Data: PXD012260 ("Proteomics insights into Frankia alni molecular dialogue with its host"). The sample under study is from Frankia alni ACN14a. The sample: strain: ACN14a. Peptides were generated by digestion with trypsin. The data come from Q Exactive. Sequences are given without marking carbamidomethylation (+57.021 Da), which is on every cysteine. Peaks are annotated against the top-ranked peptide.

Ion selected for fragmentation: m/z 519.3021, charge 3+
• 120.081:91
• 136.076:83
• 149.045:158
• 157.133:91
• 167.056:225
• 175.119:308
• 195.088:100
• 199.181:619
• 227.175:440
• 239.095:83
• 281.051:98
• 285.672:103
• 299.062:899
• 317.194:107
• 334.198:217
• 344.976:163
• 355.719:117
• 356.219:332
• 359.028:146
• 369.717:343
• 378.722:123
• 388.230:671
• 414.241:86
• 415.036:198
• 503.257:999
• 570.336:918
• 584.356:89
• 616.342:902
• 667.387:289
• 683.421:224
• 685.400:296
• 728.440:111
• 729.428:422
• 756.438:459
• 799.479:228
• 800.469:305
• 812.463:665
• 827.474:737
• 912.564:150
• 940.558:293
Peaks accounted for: 120.081 [b2-NH3^2], 175.119 [y1], 317.194 [y3], 334.198 [b7-H2O^2], 369.717 [b8-H2O^2], 378.722 [b8^2], 388.230 [y4], 414.241 [b9^2], 503.257 [y5], 584.356 [b6], 616.342 [y6], 667.387 [b7-H2O], 685.400 [b7], 728.440 [a8], 729.428 [y7], 756.438 [b8], 799.479 [a9], 800.469 [y8], 827.474 [b9], 912.564 [a10], 940.558 [b10]
Ranking:
1. RVTLGGTAALLDAAAR [0.99]
Modified residues: none
Monoisotopic mass: 1554.8842 Da
Intensity explained: 56%
Protein: NAD-dependent epimerase/dehydratase domain-containing protein (FRAAL6652, Q0RBB1)
Position in protein: 95-110
Stretches of unproven order: R1-G6
Looks chimeric with: LLEIPQAVR, charge 2, m/z 519.82; its peaks: 227.175 [b2], 356.219 [b3], 570.336 [y5], 683.421 [y6], 812.463 [y7]